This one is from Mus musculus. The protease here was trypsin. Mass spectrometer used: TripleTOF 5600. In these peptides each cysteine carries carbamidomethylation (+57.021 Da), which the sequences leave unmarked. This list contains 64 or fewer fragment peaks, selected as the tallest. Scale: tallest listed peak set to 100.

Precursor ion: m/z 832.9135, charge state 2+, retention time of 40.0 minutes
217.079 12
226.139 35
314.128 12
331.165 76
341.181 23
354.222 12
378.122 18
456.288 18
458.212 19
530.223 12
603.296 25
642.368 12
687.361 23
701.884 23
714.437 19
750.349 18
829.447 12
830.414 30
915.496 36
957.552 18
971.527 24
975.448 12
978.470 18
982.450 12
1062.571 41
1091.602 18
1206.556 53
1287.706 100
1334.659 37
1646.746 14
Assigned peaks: 331.165 [y3 +PQS] | 687.361 [y6 +IDK] | 915.496 [y8 +EV] | 1287.706 [y11 +PKF] | 378.122 [b3 +FDD] | 750.349 [b6 +PKF] | 978.470 [b8 +EV] | 1206.556 [b10 +ID] | 1334.659 [b11 +K] | 217.079 [y2-NH3] | 341.181 [internal-DPK]
Likeliest peptide: FDDPKFEVIDKPQS, good, 90%
PTMs: none; Matched intensity: 53%; Cleavages seen: 5 of 13; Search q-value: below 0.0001; Protein match: ATP synthase peripheral stalk subunit F6, mitochondrial (Atp5pf, P97450); Location: 95-108